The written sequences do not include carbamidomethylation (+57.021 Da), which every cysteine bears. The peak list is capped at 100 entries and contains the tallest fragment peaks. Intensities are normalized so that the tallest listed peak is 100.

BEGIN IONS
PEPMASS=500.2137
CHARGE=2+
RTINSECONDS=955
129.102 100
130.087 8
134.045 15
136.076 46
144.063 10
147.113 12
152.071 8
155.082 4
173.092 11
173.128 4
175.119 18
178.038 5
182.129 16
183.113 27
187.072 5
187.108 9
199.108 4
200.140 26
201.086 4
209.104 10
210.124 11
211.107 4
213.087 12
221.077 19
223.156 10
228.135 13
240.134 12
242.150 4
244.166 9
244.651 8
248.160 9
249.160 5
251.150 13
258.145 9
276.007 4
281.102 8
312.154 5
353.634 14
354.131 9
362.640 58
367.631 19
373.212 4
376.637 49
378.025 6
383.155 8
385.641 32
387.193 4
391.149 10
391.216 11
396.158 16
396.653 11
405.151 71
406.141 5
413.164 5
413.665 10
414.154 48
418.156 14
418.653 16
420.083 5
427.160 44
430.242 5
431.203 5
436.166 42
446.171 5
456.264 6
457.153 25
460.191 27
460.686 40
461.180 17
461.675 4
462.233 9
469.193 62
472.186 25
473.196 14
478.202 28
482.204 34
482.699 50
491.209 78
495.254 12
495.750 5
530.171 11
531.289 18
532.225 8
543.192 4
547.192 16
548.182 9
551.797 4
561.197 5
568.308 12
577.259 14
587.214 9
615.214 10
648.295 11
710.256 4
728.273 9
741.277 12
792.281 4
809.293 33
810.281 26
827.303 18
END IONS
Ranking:
- QVYDAHTK with a calcium ion in place of two protons (+37.947 Da) (unlocalised) | strong
Taxon: Homo sapiens; Precursor neutral mass: 998.413 Da
Peaks accounted for: {"129.102": "y(1)-H2O", "491.209": "prec-H2O++", "376.637": "b(6)++", "136.076": "imm Y", "427.160": "b(7)++", "200.140": "a(2)", "367.631": "b(6)-H2O++", "418.653": "b(7)-NH3++", "418.156": "b(7)-H2O++", "228.135": "b(2)", "147.113": "y(1)", "210.124": "b(2)-H2O", "615.214": "b(5)", "587.214": "a(5)", "248.160": "y(2)", "130.087": "y(1)-NH3", "211.107": "b(2)-NH3"}

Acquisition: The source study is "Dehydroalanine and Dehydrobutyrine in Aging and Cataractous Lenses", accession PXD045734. The sample comes from Homo sapiens. Lens regions homogenized and split into water-soluble, urea-soluble and urea-insoluble fractions; reduced, alkylated, trypsin-digested, STAGE-tip cleaned; nanoLC C18 90-min gradient, Q Exactive Plus, data-dependent HCD MS/MS. The sample: material: lens fiber cells; extract: urea-insoluble fraction. Digestion: trypsin. Fragmentation | HCD.